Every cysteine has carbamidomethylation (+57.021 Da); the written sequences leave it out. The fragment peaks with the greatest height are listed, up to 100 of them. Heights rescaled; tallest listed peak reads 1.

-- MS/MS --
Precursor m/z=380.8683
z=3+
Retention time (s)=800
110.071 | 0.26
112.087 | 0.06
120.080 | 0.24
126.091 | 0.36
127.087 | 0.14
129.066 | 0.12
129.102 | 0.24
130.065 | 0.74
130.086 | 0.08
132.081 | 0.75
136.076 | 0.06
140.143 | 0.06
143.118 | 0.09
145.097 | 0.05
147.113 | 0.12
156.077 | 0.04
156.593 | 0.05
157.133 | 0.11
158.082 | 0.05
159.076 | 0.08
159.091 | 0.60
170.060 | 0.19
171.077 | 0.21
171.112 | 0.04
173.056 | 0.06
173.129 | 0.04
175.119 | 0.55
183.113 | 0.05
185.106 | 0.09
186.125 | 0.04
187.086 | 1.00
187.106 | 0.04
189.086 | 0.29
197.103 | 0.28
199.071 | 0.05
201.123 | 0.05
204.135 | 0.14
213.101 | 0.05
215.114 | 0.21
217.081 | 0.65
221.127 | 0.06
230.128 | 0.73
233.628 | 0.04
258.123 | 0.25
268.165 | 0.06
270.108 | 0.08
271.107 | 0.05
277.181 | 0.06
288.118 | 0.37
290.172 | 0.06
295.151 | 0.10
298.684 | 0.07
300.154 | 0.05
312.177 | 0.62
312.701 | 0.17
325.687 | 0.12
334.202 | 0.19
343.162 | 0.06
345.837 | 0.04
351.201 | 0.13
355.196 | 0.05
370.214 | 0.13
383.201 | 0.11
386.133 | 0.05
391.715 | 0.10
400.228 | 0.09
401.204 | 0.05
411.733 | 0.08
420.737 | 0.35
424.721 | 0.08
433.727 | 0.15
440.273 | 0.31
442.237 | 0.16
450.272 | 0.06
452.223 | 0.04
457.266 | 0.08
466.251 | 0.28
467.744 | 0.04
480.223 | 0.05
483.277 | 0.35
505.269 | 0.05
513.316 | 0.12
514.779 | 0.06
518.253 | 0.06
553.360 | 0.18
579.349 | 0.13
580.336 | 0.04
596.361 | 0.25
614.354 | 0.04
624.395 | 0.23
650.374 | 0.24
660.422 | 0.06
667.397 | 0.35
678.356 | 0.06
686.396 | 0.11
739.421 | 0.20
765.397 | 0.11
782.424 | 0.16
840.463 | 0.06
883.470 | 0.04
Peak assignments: 175.12 = y1; 312.18 = y2; 156.59 = y2 2+; 483.28 = y3; 596.36 = y4; 298.68 = y4 2+; 667.40 = y5; 334.20 = y5 2+; 782.42 = y6; 391.72 = y6 2+; 883.47 = y7; 442.24 = y7 2+; 258.12 = b2; 295.15 = y2-NH3; 466.25 = y3-NH3; 233.63 = y3-NH3 2+; 290.17 = y4-NH3 2+; 650.37 = y5-NH3; 325.69 = y5-NH3 2+; 765.40 = y6-NH3; 383.20 = y6-NH3 2+; 433.73 = y7-NH3 2+; 230.13 = a2; 270.11 = TDA-H2O internal; 288.12 = TDA internal; 300.15 = DAL internal; 401.20 = TDAL internal; 110.07 = H immonium; 112.09 = R-NH3 immonium; 159.09 = W immonium
Candidate: AWTDALK(+43.01)HR [0.90]
Modifications: carbamylation on K7
Molecular formula: C50H77N17O14
Error: -0.5 ppm
Intensity explained: 39%
Cleavages seen: 7 of 8
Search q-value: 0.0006

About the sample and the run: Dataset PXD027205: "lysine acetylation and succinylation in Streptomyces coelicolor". This one is from Streptomyces coelicolor. Recorded for this sample: strain: M145; material: mycelium cells; medium: TSB with 50 mM glucose; time: log phase, 2 days. Cleaved with trypsin. The mass spectrometer used was Q Exactive HF-X, with HCD as the fragmentation method.